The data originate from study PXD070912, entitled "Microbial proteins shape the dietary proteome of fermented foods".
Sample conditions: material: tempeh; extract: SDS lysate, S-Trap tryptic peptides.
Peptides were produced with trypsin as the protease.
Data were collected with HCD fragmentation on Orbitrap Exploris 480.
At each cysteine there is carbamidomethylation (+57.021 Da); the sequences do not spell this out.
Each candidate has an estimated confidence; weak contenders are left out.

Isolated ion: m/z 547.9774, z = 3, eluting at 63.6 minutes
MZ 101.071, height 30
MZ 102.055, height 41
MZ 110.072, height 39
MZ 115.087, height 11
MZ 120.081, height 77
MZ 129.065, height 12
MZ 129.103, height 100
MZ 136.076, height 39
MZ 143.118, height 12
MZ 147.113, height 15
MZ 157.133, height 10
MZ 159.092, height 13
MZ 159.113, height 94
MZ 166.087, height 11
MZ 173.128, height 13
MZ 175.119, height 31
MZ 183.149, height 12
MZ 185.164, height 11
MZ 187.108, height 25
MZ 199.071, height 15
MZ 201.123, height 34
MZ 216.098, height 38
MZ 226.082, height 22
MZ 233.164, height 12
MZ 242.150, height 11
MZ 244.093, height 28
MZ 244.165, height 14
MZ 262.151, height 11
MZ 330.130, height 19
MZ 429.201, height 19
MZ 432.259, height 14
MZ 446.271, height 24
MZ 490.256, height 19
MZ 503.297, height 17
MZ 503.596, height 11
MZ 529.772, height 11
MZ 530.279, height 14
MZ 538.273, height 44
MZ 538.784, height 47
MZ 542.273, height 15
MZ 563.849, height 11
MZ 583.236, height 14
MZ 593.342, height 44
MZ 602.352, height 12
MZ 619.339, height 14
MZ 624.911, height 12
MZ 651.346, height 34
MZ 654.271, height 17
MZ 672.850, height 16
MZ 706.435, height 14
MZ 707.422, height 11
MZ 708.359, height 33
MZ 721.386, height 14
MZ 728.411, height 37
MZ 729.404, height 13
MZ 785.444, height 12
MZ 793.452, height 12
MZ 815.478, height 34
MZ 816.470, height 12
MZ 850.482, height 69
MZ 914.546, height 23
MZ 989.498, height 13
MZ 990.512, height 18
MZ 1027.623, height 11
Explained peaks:
- 147.113: y1 +K
- 244.165: y2 +P
- 815.478: y8
- 914.546: y9 +V
- 1027.623: y10 +L
- 563.849: y11(2+) +V
- 728.411: y14(2+) +DDV
- 187.108: b2 +SV
- 129.103: y1-18
- 159.113: a2
Possible identities:
* SVDDVVLVGGSTRIPK, probability 0.90
Chemical formula: C71H124N20O24 | Precursor error: +0.4 ppm | Matched intensity: 24% | Bond coverage: 7 of 15 | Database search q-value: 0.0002